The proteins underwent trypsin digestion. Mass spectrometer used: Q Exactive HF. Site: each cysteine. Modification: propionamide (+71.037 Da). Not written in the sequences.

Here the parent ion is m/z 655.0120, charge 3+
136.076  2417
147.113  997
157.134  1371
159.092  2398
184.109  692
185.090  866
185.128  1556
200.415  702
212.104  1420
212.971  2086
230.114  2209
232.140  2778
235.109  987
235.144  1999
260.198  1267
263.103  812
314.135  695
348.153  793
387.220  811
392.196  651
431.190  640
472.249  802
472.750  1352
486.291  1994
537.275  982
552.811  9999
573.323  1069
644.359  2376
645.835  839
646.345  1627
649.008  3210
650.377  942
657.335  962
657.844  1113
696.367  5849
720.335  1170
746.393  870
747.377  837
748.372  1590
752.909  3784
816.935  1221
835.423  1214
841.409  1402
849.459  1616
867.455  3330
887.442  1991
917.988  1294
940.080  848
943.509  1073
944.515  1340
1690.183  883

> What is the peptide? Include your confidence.
QTTQITADLRPYITEGR
How sure: near certain
Other contenders: none

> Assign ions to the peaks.
  136.076 imm(Y)
  212.104 b2-H2O
  230.114 b2
  232.140 y2
  314.135 b3-NH3
  552.811 y9^2
  645.835 y11^2
  649.008 prec-H2O^3
  696.367 y12^2
  752.909 y13^2
  816.935 y14^2
  835.423 y7
  841.409 b8-H2O
  867.455 y15^2
  917.988 y16^2